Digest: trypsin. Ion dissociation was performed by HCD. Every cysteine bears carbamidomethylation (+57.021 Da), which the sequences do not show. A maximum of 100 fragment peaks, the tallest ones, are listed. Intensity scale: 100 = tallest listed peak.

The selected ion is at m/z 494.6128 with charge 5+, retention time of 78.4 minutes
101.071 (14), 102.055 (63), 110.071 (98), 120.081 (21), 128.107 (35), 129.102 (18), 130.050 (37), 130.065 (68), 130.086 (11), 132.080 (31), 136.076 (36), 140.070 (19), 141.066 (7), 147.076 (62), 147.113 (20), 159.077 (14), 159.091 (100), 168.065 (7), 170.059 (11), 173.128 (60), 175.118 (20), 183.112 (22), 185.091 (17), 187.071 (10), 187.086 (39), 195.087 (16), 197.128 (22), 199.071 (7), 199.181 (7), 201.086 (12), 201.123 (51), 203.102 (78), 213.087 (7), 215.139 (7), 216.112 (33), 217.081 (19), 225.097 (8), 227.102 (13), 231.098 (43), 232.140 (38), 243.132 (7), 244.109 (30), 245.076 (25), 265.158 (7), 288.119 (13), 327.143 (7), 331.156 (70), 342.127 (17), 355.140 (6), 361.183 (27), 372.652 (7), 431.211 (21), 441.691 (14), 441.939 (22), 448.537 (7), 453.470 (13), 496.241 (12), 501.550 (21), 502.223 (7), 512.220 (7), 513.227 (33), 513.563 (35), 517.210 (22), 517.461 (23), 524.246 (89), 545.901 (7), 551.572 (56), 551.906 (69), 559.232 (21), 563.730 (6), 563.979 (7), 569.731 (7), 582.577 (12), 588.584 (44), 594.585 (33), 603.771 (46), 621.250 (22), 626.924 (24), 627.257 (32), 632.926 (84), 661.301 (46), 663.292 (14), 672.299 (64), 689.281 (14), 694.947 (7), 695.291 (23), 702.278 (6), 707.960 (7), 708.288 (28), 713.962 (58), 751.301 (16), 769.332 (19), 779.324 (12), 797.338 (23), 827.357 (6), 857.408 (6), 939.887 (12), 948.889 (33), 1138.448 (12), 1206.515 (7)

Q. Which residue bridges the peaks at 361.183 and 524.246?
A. The observed gap, 163.063, agrees with the residue mass of tyrosine (Y), 163.063.

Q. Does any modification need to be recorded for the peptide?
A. Nope.

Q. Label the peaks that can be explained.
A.
- 102.06: immonium E
- 110.07: immonium H
- 136.08: immonium Y
- 159.08: internal EG-28
- 159.09: immonium W
- 173.13: a2
- 175.12: y1
- 183.11: b2-18
- 187.07: internal EG
- 195.09: internal GH
- 199.07: internal SE-18
- 201.12: b2
- 203.10: internal TE-28
- 213.09: internal TE-18
- 216.11: internal GW-28
- 217.08: internal SE
- 225.10: internal HS
- 231.10: internal TE
- 232.14: y2
- 244.11: internal GW
- 245.08: internal DE
- 288.12: internal TEG
- 331.16: y5^2
- 361.18: y3
- 431.21: y7^2
- 448.54: y11^3
- 513.23: y13^3
- 513.56: y13^3+i
- 524.25: y4
- 551.57: y14^3
- 551.91: y14^3+i
- 563.73: b10^2
- 594.59: y15^3
- 603.77: y10^2
- 632.93: y16^3
- 661.30: y5
- 663.29: y11-18^2
- 672.30: y11^2
- 694.95: y17^3
- 713.96: y18^3
- 769.33: y13^2
- 939.89: y16-18^2
- 948.89: y16^2

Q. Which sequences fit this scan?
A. VTEGWDEDGHHSEESLHYEGR
Confidence in the match: almost certain, 99%